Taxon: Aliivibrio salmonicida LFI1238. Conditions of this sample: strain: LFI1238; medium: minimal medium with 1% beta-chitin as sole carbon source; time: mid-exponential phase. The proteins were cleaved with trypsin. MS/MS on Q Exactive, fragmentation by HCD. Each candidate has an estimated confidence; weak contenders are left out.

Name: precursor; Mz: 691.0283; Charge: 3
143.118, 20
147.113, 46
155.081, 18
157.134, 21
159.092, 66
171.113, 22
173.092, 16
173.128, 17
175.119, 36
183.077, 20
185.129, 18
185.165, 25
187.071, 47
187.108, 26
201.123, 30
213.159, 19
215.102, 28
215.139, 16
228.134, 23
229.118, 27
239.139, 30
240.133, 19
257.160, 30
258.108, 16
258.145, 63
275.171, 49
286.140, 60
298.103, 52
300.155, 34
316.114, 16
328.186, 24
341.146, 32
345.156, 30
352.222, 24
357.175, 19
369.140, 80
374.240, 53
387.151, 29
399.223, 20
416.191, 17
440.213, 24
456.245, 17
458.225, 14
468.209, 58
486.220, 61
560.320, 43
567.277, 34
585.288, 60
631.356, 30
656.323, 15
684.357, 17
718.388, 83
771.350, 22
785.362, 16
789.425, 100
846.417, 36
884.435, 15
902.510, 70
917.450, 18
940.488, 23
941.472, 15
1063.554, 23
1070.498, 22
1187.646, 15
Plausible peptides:
#1 EADAVVADLGEVLASAWVQK: 99%
Mods: none
Monoisotopic mass: 2070.0633 Da
Mass error: -0.1 ppm
Backbone bonds with an ion: 16 of 19
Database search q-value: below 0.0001
From protein: Topoisomerase II (VSAL_I1386, B6EKI5)
Taxon: Aliivibrio salmonicida
Neutral mass: 2070.063 Da
Stretches of unproven order: E1-D3, G10-E11
Fragment annotation:
143.118, 20 "int AV-CO"
147.113, 46 "y1"
155.081, 18 "?"
157.134, 21 "int LA-CO"
159.092, 66 "immonium W"
171.113, 22 "int AV"
173.092, 16 "a2"
173.128, 17 "?"
175.119, 36 "?"
183.077, 20 "b2-H2O"
185.129, 18 "int LA"
185.165, 25 "int VL-CO"
187.071, 47 "int AD"
187.108, 26 "?"
201.123, 30 "int DL-CO"
213.159, 19 "int VL"
215.102, 28 "?"
215.139, 16 "?"
228.134, 23 "int VQ"
229.118, 27 "int DL"
239.139, 30 "?"
240.133, 19 "?"
257.160, 30 "y2-H2O"
258.108, 16 "int ADA"
258.145, 63 "y2-NH3"
275.171, 49 "y2"
286.140, 60 "int DAV"
298.103, 52 "b3-H2O"
300.155, 34 "int ADL"
316.114, 16 "b3"
328.186, 24 "?"
341.146, 32 "?"
345.156, 30 "int SAW"
352.222, 24 "?"
357.175, 19 "int ADAV"
369.140, 80 "b4-H2O"
374.240, 53 "y3"
387.151, 29 "b4"
399.223, 20 "int VADL"
416.191, 17 "int ASAW"
440.213, 24 "?"
456.245, 17 "?"
458.225, 14 "a5"
468.209, 58 "b5-H2O"
486.220, 61 "b5"
560.320, 43 "y4"
567.277, 34 "b6-H2O"
585.288, 60 "b6"
631.356, 30 "y5"
656.323, 15 "b7"
684.357, 17 "?"
718.388, 83 "y6"
771.350, 22 "b8"
785.362, 16 "?"
789.425, 100 "y7"
846.417, 36 "?"
884.435, 15 "b9"
902.510, 70 "y8"
917.450, 18 "?"
940.488, 23 "?"
941.472, 15 "?"
1063.554, 23 "?"
1070.498, 22 "b11"
1187.646, 15 "y11"